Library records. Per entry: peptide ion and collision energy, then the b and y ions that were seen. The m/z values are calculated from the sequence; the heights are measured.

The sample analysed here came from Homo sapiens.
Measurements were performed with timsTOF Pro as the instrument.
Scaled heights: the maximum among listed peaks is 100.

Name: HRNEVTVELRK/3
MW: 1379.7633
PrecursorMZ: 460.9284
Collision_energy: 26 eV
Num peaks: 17
269.130 81 b_4++
294.167 19 b_2+
318.664 100 b_5++
369.188 37 b_6++
373.232 51 y_6++
408.210 44 b_3+
416.298 40 y_3+
418.722 71 b_7++
537.253 59 b_4+
545.341 64 y_4+
636.321 11 b_5+
644.409 77 y_5+
737.369 19 b_6+
745.457 56 y_6+
836.437 42 b_7+
844.525 9 y_7+
1087.611 29 y_9+

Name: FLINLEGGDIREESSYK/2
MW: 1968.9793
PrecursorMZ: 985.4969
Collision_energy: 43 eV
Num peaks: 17
261.160 72 b_2+
310.176 32 y_2+
374.244 100 b_3+
397.208 22 y_3+
484.240 43 y_4+
488.287 42 b_4+
601.371 42 b_5+
613.283 24 y_5+
730.413 26 b_6+
959.483 36 b_9+
1011.511 46 y_8+
1072.567 29 b_10+
1126.537 42 y_9+
1240.580 24 y_11+
1369.623 30 y_12+
1486.754 35 b_13+
1596.750 36 y_14+

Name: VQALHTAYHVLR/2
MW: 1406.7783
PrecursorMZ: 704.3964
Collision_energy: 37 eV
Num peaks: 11
288.203 56 y_2+
299.171 54 b_3+
549.314 59 b_5+
650.362 11 b_6+
758.431 13 y_6+
859.478 100 y_7+
884.462 25 b_8+
996.537 28 y_8+
1021.521 13 b_9+
1109.621 24 y_9+
1180.659 12 y_10+

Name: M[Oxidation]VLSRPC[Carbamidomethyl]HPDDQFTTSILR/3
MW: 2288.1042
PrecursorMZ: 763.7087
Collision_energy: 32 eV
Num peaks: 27
247.111 44 b_2+
360.195 23 b_3+
488.319 28 y_4+
499.239 56 b_8++
589.367 5 y_5+
603.328 38 b_5+
605.279 31 b_10++
646.828 100 y_11++
662.792 48 b_11++
690.414 23 y_6+
715.357 33 y_12++
726.822 36 b_12++
800.356 35 b_13++
837.483 22 y_7+
843.899 20 y_14++
850.880 24 b_14++
860.412 18 b_7+
921.949 22 y_15++
965.465 12 y_16++
965.541 5 y_8+
997.471 27 b_8+
1022.007 18 y_17++
1058.004 29 b_18++
1071.542 19 y_18++
1080.568 12 y_9+
1195.595 16 y_10+
1292.648 20 y_11+

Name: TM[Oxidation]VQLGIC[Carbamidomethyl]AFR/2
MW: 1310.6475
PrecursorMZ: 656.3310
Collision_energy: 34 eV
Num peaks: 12
249.090 100 b_2+
322.187 39 y_2+
348.159 69 b_3+
393.224 52 y_3+
476.217 20 b_4+
553.255 86 y_4+
666.339 62 y_5+
723.361 52 y_6+
836.445 59 y_7+
919.438 45 b_8+
964.503 18 y_8+
1063.572 19 y_9+

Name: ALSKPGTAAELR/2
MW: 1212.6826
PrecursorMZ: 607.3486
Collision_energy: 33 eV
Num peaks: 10
288.203 39 y_2+
400.255 13 b_4+
488.283 21 y_4+
497.308 30 b_5+
559.320 16 y_5+
660.367 39 y_6+
717.389 14 y_7+
726.414 37 b_8+
814.442 100 y_8+
1029.569 36 y_10+

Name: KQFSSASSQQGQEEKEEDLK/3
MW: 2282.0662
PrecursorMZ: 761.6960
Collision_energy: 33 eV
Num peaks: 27
257.161 100 b_2+
260.197 64 y_2+
404.229 87 b_3+
491.261 29 b_4+
504.266 49 y_4+
568.770 70 b_11++
574.278 76 y_9++
578.293 68 b_5+
633.309 75 y_5+
649.330 57 b_6+
666.818 64 y_11++
761.404 29 y_6+
761.842 51 b_14++
774.363 65 y_13++
817.879 75 y_14++
823.394 64 b_8+
890.447 44 y_7+
940.429 85 y_17++
951.453 38 b_9+
954.932 78 b_17++
1012.446 75 b_18++
1013.964 56 y_18++
1019.489 30 y_8+
1068.988 53 b_19++
1077.993 89 y_19++
1147.548 48 y_9+
1460.686 38 y_12+

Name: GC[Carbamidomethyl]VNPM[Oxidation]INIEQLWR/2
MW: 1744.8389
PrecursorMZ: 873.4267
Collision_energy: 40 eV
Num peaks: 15
218.059 88 b_2+
317.128 33 b_3+
361.198 56 y_2+
431.171 100 b_4+
474.282 82 y_3+
602.341 55 y_4+
675.259 67 b_6+
731.383 83 y_5+
788.343 85 b_7+
844.468 15 y_6+
958.510 81 y_7+
1071.595 28 y_8+
1218.630 36 y_9+
1315.683 53 y_10+
1429.726 32 y_11+

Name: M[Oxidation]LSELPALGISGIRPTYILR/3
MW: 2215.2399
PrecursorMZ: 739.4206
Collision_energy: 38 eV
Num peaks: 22
261.127 17 b_2+
348.159 16 b_3+
477.201 28 b_4+
588.348 14 y_10++
590.285 11 b_5+
644.890 13 y_11++
665.398 14 y_5+
673.401 33 y_12++
729.943 7 y_13++
762.451 14 y_6+
765.462 13 y_14++
813.988 100 y_15++
870.530 30 y_16++
908.487 3 b_17++
918.552 11 y_7+
928.481 17 b_9+
935.051 26 y_17++
978.568 54 y_18++
1021.571 14 b_19++
1035.109 21 y_19++
1088.657 3 y_9+
1288.774 11 y_11+

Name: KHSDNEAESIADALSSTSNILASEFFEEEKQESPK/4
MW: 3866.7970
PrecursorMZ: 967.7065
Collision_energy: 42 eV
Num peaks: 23
266.161 6 b_2+
331.198 19 y_3+
456.196 62 b_8++
468.220 27 b_4+
499.712 28 b_9++
556.254 49 b_10++
588.299 24 y_5+
649.286 100 b_12++
684.805 34 b_13++
711.306 24 b_6+
741.347 28 b_14++
784.863 40 b_15++
911.385 25 b_8+
1056.510 16 y_18++
1103.521 32 y_9+
1111.501 28 b_10+
1150.550 24 y_20++
1194.066 46 y_21++
1250.590 40 y_10+
1250.608 28 y_22++
1286.127 55 y_23++
1297.566 21 b_12+
1526.701 16 y_12+

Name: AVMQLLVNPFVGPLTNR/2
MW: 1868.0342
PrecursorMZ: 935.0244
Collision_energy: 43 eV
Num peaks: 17
289.162 52 y_2+
302.153 46 b_3+
390.210 44 y_3+
430.212 44 b_4+
543.296 17 b_5+
600.346 40 y_5+
656.380 30 b_6+
657.368 100 y_6+
755.448 43 b_7+
756.436 35 y_7+
869.491 49 b_8+
966.544 22 b_9+
1000.557 59 y_9+
1113.613 29 b_10+
1114.600 19 y_10+
1213.669 25 y_11+
1326.753 19 y_12+

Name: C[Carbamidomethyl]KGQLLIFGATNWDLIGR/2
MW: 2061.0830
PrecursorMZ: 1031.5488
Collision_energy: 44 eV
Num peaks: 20
232.140 59 y_2+
289.133 32 b_2+
345.224 62 y_3+
346.154 59 b_3+
458.309 70 y_4+
474.213 44 b_4+
573.336 96 y_5+
587.297 54 b_5+
700.381 50 b_6+
759.415 38 y_6+
813.465 65 b_7+
960.534 100 b_8+
974.505 65 y_8+
1045.542 34 y_9+
1088.592 16 b_10+
1102.564 54 y_10+
1189.640 13 b_11+
1249.632 95 y_11+
1303.683 13 b_12+
1475.801 63 y_13+

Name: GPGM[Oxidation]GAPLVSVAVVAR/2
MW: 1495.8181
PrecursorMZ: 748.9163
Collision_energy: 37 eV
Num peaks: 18
212.103 23 b_3+
345.224 19 y_3+
359.138 39 b_4+
416.160 23 b_5+
444.293 64 y_4+
487.197 100 b_6+
515.330 36 y_5+
614.398 58 y_6+
697.334 96 b_8+
701.430 56 y_7+
796.402 9 b_9+
800.499 25 y_8+
913.583 23 y_9+
1010.636 73 y_10+
1081.673 20 y_11+
1138.694 9 y_12+
1152.608 52 b_13+
1285.730 10 y_13+